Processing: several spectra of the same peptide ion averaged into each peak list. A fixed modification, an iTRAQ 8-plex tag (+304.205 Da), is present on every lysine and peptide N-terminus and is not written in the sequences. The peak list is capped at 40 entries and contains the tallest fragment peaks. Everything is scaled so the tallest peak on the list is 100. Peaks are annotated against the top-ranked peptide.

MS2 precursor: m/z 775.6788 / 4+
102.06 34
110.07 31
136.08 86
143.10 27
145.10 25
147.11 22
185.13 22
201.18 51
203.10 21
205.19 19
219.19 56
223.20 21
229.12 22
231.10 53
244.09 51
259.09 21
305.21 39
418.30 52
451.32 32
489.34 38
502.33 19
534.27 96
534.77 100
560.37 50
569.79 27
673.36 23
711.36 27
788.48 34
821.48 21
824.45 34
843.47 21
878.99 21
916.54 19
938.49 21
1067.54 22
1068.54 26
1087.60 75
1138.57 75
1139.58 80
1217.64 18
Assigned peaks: 136.08 -> imm(Y) | 1087.60 -> y10 | 418.30 -> b1 | 244.09 -> DAG internal | 560.37 -> b3 | 305.21 -> cleaved tag | 489.34 -> b2 | 788.48 -> b5 | 102.06 -> imm(E) | 673.36 -> y6 | 843.47 -> y8 | 916.54 -> b7 | 1217.64 -> b10
Best match: IAALDAGADDYLSKPFGIGELQAR [high, 90%]
Elemental formula: C125[13C]14H223N35[15N]2O42
Monoisotopic mass: 3098.6862 Da
Intensity explained: 35%
Residues whose order the peaks leave open: L4-D5, A6-G7, A8-D10, Y11-K14, P15-F16, G17-I18, G19-R24

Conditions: organism=Escherichia coli. Fragmentation mode: HCD.